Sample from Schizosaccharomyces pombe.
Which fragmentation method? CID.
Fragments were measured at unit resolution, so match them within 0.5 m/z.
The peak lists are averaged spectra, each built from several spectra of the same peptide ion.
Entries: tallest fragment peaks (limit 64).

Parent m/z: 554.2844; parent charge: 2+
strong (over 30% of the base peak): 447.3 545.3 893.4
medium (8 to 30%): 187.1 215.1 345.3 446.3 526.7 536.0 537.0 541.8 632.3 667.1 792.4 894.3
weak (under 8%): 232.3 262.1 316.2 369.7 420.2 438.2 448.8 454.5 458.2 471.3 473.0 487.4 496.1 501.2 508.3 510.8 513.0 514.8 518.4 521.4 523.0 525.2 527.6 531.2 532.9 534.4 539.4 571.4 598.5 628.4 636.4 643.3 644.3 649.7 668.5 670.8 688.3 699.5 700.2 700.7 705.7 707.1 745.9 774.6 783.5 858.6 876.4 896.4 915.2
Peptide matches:
  TITC(cam)WTLGR | very high
Mods: carbamidomethylation on C4
Formula: C48H78N14O14S
Source protein: Importin subunit beta-2 (kap104, O14089)
Protein positions: 473-481
Residues whose order the peaks leave open: T1-I2, G8-R9
Marked peaks: 545.3 (prec-H2O++); 893.4 (y7); 447.3 (y7++); 632.3 (y5); 792.4 (y6); 187.1 (a2); 446.3 (y4); 894.3 (y7 M+1); 215.1 (b2); 345.3 (y3); 232.3 (y2); 458.2 (b4-H2O); 316.2 (b3)